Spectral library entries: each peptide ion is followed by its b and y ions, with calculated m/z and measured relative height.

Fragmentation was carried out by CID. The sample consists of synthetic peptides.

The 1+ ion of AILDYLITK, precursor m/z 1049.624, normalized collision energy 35
298.213|455 [b3+]
361.245|418 [y3+]
413.239|682 [b4+]
474.329|847 [y4+]
576.303|5654 [b5+]
637.392|4680 [y5+]
689.387|10000 [b6+]
752.419|997 [y6+]
802.471|2961 [b7+]
865.503|908 [y7+]
903.519|2485 [b8+]

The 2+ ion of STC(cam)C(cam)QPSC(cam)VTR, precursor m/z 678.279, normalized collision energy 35
276.167|476 [y2+]
311.652|6 [y5++]
349.118|296 [b3+]
375.235|608 [y3+]
424.208|9 [y7++]
509.148|599 [b4+]
535.266|504 [y4+]
584.239|5312 [y9++]
622.298|501 [y5+]
634.763|177 [y10++]
637.207|2820 [b5+]
719.350|10000 [y6+]
734.260|137 [b6+]
821.292|227 [b7+]
847.409|1831 [y7+]
981.322|332 [b8+]
1007.440|1628 [y8+]
1080.391|629 [b9+]
1167.470|312 [y9+]
1181.438|388 [b10+]

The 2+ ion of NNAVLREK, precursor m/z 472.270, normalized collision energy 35
147.113|2349 [y1+]
229.093|6089 [b2+]
273.174|256 [y4++]
276.155|910 [y2+]
300.130|8350 [b3+]
334.696|96 [b6++]
358.227|2307 [y6++]
399.199|2612 [b4+]
399.217|2612 [b7++]
415.248|4875 [y7++]
432.257|3208 [y3+]
512.283|415 [b5+]
545.341|8774 [y4+]
644.409|9785 [y5+]
668.384|1787 [b6+]
715.446|10000 [y6+]
797.426|3220 [b7+]
829.489|1433 [y7+]

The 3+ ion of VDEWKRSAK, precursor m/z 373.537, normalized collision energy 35
147.113|707 [y1+]
215.103|1912 [b2+]
218.150|61 [y2+]
231.145|302 [y4++]
295.193|2930 [y5++]
305.182|279 [y3+]
329.663|970 [b5++]
344.145|648 [b3+]
388.232|1536 [y6++]
407.714|198 [b6++]
452.754|4404 [y7++]
461.283|180 [y4+]
486.749|483 [b8++]
510.267|10000 [y8++]
530.225|297 [b4+]
589.378|240 [y5+]
658.320|24 [b5+]
814.421|25 [b6+]

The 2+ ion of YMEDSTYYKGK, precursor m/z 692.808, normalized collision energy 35
204.134|353 [y2+]
295.111|1807 [b2+]
332.229|754 [y3+]
380.205|21 [y6++]
424.154|912 [b3+]
481.235|246 [y8++]
495.293|1663 [y4+]
539.181|1571 [b4+]
545.756|2659 [y9++]
591.245|18 [b9++]
611.276|3994 [y10++]
626.213|298 [b5+]
658.356|1810 [y5+]
727.260|177 [b6+]
759.404|1838 [y6+]
846.436|5112 [y7+]
890.324|399 [b7+]
961.463|5098 [y8+]
1053.387|485 [b8+]
1090.505|10000 [y9+]
1181.482|410 [b9+]
1221.546|576 [y10+]
1238.503|463 [b10+]

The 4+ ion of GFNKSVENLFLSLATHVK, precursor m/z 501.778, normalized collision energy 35
147.113|12 [y1+]
185.780|9 [y5+++]
192.124|6 [y3++]
205.097|953 [b2+]
224.121|16 [b4++]
246.181|78 [y2+]
252.485|4 [y7+++]
267.637|41 [b5++]
278.166|77 [y5++]
290.180|46 [y8+++]
317.171|275 [b6++]
319.140|73 [b3+]
334.708|112 [y6++]
339.203|118 [y9+++]
376.897|189 [y10+++]
378.224|438 [y7++]
381.693|621 [b7++]
383.240|78 [y3+]
414.912|466 [y11+++]
434.766|1583 [y8++]
438.714|451 [b8++]
447.235|310 [b4+]
457.926|514 [y12+++]
484.288|637 [y4+]
495.256|551 [b9++]
508.300|821 [y9++]
519.959|60 [y14+++]
534.267|91 [b5+]
555.325|614 [y5+]
562.658|579 [y15+++]
564.842|608 [y10++]
568.790|217 [b10++]
586.977|30 [b16+++]
600.672|10000 [y16+++]
620.000|69 [b17+++]
621.864|3113 [y11++]
625.332|180 [b11++]
633.336|358 [b6+]
649.695|47 [y17+++]
668.409|343 [y6+]
668.848|343 [b12++]
686.385|1799 [y12++]
725.390|29 [b13++]
735.919|138 [y13++]
755.441|759 [y7+]
762.378|221 [b7+]
779.435|116 [y14++]
843.483|20 [y15++]
868.525|45 [y8+]
876.421|248 [b8+]
879.962|29 [b16++]
974.039|18 [y17++]
989.505|96 [b9+]
1015.594|8 [y9+]
1136.573|16 [b10+]

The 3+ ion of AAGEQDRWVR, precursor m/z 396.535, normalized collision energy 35
143.081|464 [b2+]
175.119|6 [y1+]
200.103|19 [b3+]
230.637|3 [y3++]
274.187|8 [y2+]
308.688|77 [y4++]
329.146|25 [b4+]
364.670|12 [b7++]
366.201|47 [y5++]
430.230|179 [y6++]
457.204|23 [b5+]
457.709|23 [b8++]
460.267|18 [y3+]
494.752|148 [y7++]
507.244|45 [b9++]
523.262|10000 [y8++]
558.781|1449 [y9++]
572.231|9 [b6+]
616.368|8 [y4+]
728.332|1 [b7+]
731.395|1 [y5+]

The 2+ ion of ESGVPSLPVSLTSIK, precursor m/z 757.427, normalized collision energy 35
217.082|4 [b2+]
260.197|11 [y2+]
274.103|149 [b3+]
347.229|29 [y3+]
373.172|1212 [b4+]
374.234|69 [y7++]
422.761|5 [y8++]
448.277|73 [y4+]
470.225|14 [b5+]
479.303|22 [y9++]
557.257|21 [b6+]
561.361|27 [y5+]
571.345|3293 [y11++]
620.879|66 [y12++]
648.393|131 [y6+]
649.390|39 [y13++]
670.341|417 [b7+]
692.906|6 [y14++]
747.461|42 [y7+]
767.393|12 [b8+]
844.514|1838 [y8+]
866.462|43 [b9+]
953.494|2 [b10+]
957.598|247 [y9+]
1044.630|116 [y10+]
1066.578|49 [b11+]
1141.683|10000 [y11+]
1167.626|30 [b12+]
1240.751|4 [y12+]
1254.658|7 [b13+]
1297.773|39 [y13+]
1367.742|25 [b14+]
1384.805|2 [y14+]

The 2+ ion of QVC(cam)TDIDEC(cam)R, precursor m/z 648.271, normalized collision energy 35
228.134|446 [b2+]
335.150|1923 [y2+]
388.165|399 [b3+]
464.192|2250 [y3+]
489.213|153 [b4+]
534.708|2927 [y8++]
579.219|10000 [y4+]
584.242|367 [y9++]
604.240|407 [b5+]
692.303|3381 [y5+]
717.324|493 [b6+]
807.330|3433 [y6+]
832.351|430 [b7+]
908.378|3230 [y7+]
961.393|291 [b8+]
1068.408|3811 [y8+]
1121.424|140 [b9+]
1167.477|104 [y9+]

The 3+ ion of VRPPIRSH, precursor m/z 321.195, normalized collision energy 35
156.077|8828 [y1+]
200.109|387 [y3++]
225.645|3013 [b4++]
243.109|3296 [y2+]
256.177|3450 [b2+]
282.187|1094 [b5++]
305.177|2194 [y5++]
353.230|3887 [b3+]
353.703|10000 [y6++]
360.237|8940 [b6++]
399.210|6523 [y3+]
403.753|5718 [b7++]
431.754|4177 [y7++]
450.282|376 [b4+]
512.294|1515 [y4+]
563.366|594 [b5+]
609.347|1545 [y5+]
706.399|22 [y6+]

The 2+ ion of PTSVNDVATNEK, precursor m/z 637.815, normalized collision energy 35
199.108|970 [b2+]
276.155|436 [y2+]
286.140|576 [b3+]
331.179|60 [y6++]
385.208|674 [b4+]
390.198|1124 [y3+]
445.714|121 [y8++]
491.246|2842 [y4+]
495.249|144 [y9++]
499.251|832 [b5+]
538.765|185 [y10++]
562.283|5977 [y5+]
589.288|862 [y11++]
614.278|2834 [b6+]
661.352|4409 [y6+]
713.346|845 [b7+]
776.378|2866 [y7+]
784.384|681 [b8+]
885.431|399 [b9+]
890.421|8882 [y8+]
989.490|2368 [y9+]
999.474|312 [b10+]
1076.522|10000 [y10+]
1128.517|577 [b11+]
1177.570|2339 [y11+]